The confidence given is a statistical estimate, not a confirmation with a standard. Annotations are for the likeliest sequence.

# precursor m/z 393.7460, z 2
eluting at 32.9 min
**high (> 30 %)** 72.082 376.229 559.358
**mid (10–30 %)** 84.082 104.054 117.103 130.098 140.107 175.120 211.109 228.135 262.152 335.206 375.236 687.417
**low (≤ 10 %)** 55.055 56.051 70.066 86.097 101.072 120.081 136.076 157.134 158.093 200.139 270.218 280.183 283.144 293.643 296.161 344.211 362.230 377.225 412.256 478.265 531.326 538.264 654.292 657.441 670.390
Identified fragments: immonium V at 72.082 | y1-NH3 at 158.093 | y1 at 175.120 | a3 at 200.139 | b3 at 228.135 | y4++ at 280.183 | y6-H2O++ at 335.206 | y6++ at 344.211 | y3 at 375.236 | b4 at 412.256 | y4 at 559.358 | y6-NH3 at 670.390 | y6 at 687.417
Potential peptides:
- VAGK(+56.03)VTR - 85%
Calculated monoisotopic mass: 785.4759 Da; Explained intensity: 51%; Bonds covered: 4 of 6; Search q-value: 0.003; Organism: Homo sapiens

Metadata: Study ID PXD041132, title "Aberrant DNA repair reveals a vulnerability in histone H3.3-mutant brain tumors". The specimen is from Homo sapiens. Recorded for this sample: strain: U2OS; material: cells (histone gel bands from total extract). The proteins had been digested by trypsin. Run on Q Exactive HF, fragmented with HCD.